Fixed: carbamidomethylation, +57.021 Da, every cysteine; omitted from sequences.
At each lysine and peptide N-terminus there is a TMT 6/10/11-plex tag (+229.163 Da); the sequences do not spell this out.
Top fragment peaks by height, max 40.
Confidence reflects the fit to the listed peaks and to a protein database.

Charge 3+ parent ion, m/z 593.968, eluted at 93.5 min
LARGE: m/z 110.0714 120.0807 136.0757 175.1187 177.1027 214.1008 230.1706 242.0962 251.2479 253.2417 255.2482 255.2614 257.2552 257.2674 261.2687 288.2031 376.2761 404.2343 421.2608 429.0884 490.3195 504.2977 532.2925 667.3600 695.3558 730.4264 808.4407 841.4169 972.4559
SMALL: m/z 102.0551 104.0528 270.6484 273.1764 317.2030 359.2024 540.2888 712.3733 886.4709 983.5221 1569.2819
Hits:
1. SSQYLMETAHDLR (99%)
Mods: only the fixed ones
Theoretical neutral mass: 1778.8824 Da
Intensity explained: 55%
Bond coverage: 10 of 12
Source protein: Leucine--tRNA ligase, cytoplasmic (A0A3Q2D199)
Location: 904-916
Taxon: Cyprinodon variegatus
Order not fixed by the main ion series: T8-A9, H10-D11
Peaks accounted for:
102.06	imm(E)
104.05	imm(M)
110.07	imm(H)
136.08	imm(Y)
175.12	y1
230.17	cleaved tag
270.65	y4++
288.20	y2
317.20	b1
404.23	b2
504.30	a3
532.29	b3
540.29	y4
667.36	a4
695.36	b4
712.37	y6
808.44	b5
841.42	y7
972.46	y8

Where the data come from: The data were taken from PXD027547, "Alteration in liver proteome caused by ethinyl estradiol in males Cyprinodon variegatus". Sample species: Cyprinodon variegatus. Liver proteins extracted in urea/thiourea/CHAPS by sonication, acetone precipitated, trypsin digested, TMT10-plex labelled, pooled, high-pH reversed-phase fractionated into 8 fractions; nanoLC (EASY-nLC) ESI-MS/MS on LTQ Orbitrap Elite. Recorded for this sample: run type: fraction series; material: liver; sex: male; TMT mix: 5 ethinyl estradiol 100 ng/L pools and 5 solvent control (DMSO) pools; time: 7 days exposure. Cleaved with trypsin. MS used: LTQ Orbitrap Elite.